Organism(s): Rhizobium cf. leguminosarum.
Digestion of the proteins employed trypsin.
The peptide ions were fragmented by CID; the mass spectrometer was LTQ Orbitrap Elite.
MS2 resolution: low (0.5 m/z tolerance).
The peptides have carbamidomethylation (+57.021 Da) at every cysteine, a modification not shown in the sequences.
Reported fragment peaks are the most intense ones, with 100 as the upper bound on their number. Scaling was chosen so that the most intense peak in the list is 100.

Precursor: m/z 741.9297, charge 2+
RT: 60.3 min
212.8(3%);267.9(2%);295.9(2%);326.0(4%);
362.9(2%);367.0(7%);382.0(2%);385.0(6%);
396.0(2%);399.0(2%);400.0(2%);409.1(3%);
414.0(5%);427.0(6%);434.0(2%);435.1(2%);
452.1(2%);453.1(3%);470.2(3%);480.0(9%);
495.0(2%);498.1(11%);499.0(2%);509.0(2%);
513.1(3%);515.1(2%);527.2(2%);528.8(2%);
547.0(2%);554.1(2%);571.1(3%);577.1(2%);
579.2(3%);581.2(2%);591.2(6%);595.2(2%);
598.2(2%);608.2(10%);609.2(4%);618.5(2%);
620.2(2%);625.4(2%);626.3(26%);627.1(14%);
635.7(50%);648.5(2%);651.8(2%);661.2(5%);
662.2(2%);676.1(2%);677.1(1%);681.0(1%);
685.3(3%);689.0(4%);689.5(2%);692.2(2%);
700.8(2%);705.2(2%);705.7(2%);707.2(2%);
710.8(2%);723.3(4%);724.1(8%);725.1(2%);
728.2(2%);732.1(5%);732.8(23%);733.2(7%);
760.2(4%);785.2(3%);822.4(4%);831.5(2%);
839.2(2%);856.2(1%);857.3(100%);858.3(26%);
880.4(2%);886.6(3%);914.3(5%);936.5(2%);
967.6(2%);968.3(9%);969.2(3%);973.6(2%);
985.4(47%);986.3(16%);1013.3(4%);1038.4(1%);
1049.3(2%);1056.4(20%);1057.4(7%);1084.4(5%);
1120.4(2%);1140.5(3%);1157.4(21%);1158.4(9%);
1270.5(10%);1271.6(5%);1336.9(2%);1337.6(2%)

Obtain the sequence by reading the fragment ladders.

Precursor m/z 741.9297 at 2+ works out to 1481.845 Da neutral mass.

From the C-terminus, the y series, with water plus one proton (19.018) as its origin:
y? 362.9: +343.9 = a stretch of undetermined residues
y? 434.0: +71.1 = A
y? 547.0: +113.0 = L/I
y? 661.2: +114.2 = N
y? 760.2: +99.0 = V
y? 857.3: +97.1 = P
y? 985.4: +128.1 = K/Q
y? 1056.4: +71.0 = A
y? 1157.4: +101.0 = T
y? 1270.5: +113.1 = L/I
Intact peptide (MH+) less the final y ion: 212.4 = a gap that could be D + P, or L/I + V

b ladder (N-terminus first), start = proton (1.007):
b? 326.0: +325.0 = a stretch of undetermined residues
b? 427.0: +101.0 = T
b? 498.1: +71.1 = A
b? 626.3: +128.2 = K/Q
b? 723.3: +97.0 = P
b? 822.4: +99.1 = V
b? 1120.4: +298.0 = a stretch of undetermined residues
From the final b ion to the full peptide (MH+, water subtracted): 344.4 = a stretch of undetermined residues

Putting the steps together: [212.4]LTA(K/Q)PVNLA[343.9]. This is not a full sequence. I and L are not distinguished.

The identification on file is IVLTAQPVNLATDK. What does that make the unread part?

212.4 Da is IV, whose residues add up to 212.152.
343.9 Da is TDK, whose residues add up to 344.170.
Its calculated mass is 1481.845 Da, and the precursor gives 1481.845.

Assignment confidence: 0.99
Fragment assignments: 326.0 b3; 362.9 y3; 409.1 b4-18; 427.0 b4; 434.0 y4; 470.2 a5; 480.0 b5-18; 498.1 b5; 499.0 b5+i; 528.8 y10(2+); 547.0 y5; 579.2 y11(2+); 598.2 a6; 608.2 b6-18; 626.3 b6; 635.7 y12(2+); 661.2 y6; 662.2 y6+i; 685.3 y13(2+); 705.2 b7-18; 723.3 b7; 732.8 p-18(2+); 760.2 y7; 822.4 b8; 857.3 y8; 858.3 y8+i; 968.3 y9-17; 969.2 y9-17+i; 985.4 y9; 986.3 y9+i; 1056.4 y10; 1057.4 y10+i; 1120.4 b11; 1140.5 y11-17; 1157.4 y11; 1158.4 y11+i; 1270.5 y12; 1271.6 y12+i